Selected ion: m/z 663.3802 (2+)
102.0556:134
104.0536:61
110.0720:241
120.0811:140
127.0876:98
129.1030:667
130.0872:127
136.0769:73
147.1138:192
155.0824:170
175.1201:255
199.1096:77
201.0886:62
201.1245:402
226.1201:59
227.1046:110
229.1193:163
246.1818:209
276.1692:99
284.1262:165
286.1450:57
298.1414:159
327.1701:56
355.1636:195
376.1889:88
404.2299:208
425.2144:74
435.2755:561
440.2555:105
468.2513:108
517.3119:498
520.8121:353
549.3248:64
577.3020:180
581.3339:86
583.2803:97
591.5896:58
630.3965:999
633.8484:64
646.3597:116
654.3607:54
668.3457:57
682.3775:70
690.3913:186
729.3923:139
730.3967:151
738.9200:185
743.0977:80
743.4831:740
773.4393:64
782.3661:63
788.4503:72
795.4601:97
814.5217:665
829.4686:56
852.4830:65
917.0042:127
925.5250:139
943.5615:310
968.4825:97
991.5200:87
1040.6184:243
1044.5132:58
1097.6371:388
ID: DLGPEAIILQTR [very strong]
Modifications: none; Elemental formula: C58H100N16O19; Monoisotopic mass: 1324.7351 Da; Error: +8.1 ppm; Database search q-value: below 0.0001; From protein: Flagellar biosynthesis protein FlhF (DEACI_0254, A0A8S0WHW0); Residues: 21-32; Neutral mass: 1324.746 Da
Peaks accounted for: y1 = 175.1201 | y2 = 276.1692 | y3 = 404.2299 | y4 = 517.3119 | y5 = 630.3965 | y6 = 743.4831 | y7 = 814.5217 | y8 = 943.5615 | y9 = 1040.6184 | y9++ = 520.8121 | y10 = 1097.6371 | y10++ = 549.3248 | b2 = 229.1193 | b3 = 286.1450 | b6 = 583.2803 | a2 = 201.1245 | internal GP-CO = 127.0876 | internal GP = 155.0824 | internal PE-CO = 199.1096 | internal EA = 201.0886 | internal PE = 227.1046 | internal GPE = 284.1262 | internal PEA = 298.1414 | internal GPEA = 355.1636 | imm(E) = 102.0556
Probably co-isolated: STVHKDVTERLPLINEKLAMEVK/4 at m/z 663.37, with y1 = 147.1138 | y2 = 246.1818 | b4 = 425.2144 | y5 = 577.3020 | b6 = 668.3457 | y6 = 690.3913

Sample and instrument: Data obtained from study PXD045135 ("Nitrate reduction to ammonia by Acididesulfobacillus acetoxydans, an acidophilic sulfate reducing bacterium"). Source species: Acididesulfobacillus acetoxydans. Sample details: strain: DSM 29876; material: cells; medium: anoxic basal medium with glycerol and yeast extract; time: mid-exponential phase; treatment: nitrate as electron acceptor (20 mM nitrate). The protein sample was treated with trypsin for digestion. Acquisition: HCD on Orbitrap Exploris 480.